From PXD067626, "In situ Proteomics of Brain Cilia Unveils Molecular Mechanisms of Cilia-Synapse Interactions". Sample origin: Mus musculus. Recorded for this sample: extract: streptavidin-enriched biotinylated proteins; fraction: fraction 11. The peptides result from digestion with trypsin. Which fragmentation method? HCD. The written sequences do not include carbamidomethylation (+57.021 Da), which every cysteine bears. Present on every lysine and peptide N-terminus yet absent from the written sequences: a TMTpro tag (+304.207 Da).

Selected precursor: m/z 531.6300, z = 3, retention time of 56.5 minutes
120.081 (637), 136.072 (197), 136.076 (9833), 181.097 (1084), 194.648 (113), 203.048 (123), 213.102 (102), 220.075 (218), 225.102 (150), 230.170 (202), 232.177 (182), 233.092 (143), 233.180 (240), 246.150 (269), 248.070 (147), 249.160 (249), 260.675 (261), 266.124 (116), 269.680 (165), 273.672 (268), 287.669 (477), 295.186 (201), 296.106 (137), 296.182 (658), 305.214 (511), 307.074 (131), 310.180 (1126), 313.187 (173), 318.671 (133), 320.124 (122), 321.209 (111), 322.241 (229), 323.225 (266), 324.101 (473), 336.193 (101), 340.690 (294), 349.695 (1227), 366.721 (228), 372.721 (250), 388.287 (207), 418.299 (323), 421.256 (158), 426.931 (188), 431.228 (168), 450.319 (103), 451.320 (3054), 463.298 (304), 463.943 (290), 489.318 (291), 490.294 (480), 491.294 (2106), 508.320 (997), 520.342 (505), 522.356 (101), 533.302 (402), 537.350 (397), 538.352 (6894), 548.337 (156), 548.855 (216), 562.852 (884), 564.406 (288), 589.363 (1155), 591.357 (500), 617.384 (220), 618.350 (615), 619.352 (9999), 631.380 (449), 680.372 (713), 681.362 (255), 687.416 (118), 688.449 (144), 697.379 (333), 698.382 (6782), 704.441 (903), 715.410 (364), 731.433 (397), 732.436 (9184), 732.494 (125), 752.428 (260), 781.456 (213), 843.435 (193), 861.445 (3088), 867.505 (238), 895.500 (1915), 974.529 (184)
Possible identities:
- WQIYCSK: 99%
Modified residues: only the fixed ones
Formula: C61[13C]14H115N13[15N]4O18S
Calculated monoisotopic mass: 1591.8678 Da
Precursor mass error: +0.2 ppm
Intensity explained: 77%
Bond coverage: 6 of 6
Precursor neutral mass: 1591.868 Da
Fragment matches:
* 136.076 = Y immonium
* 220.075 = CS-CO internal
* 248.070 = CS internal
* 260.675 = y2-H2O++
* 269.680 = y2++
* 296.106 = YC-CO internal
* 305.214 = intact tag
* 324.101 = YC internal
* 340.690 = y3-H2O++
* 349.695 = y3++
* 431.228 = y4++
* 451.320 = y1
* 463.298 = a1
* 491.294 = b1
* 520.342 = y2-H2O
* 538.352 = y2
* 591.357 = a2
* 619.352 = b2
* 680.372 = y3-H2O
* 681.362 = y3-NH3
* 698.382 = y3
* 704.441 = a3
* 715.410 = b3-NH3
* 732.436 = b3
* 843.435 = y4-H2O
* 861.445 = y4
* 867.505 = a4
* 895.500 = b4
* 974.529 = y5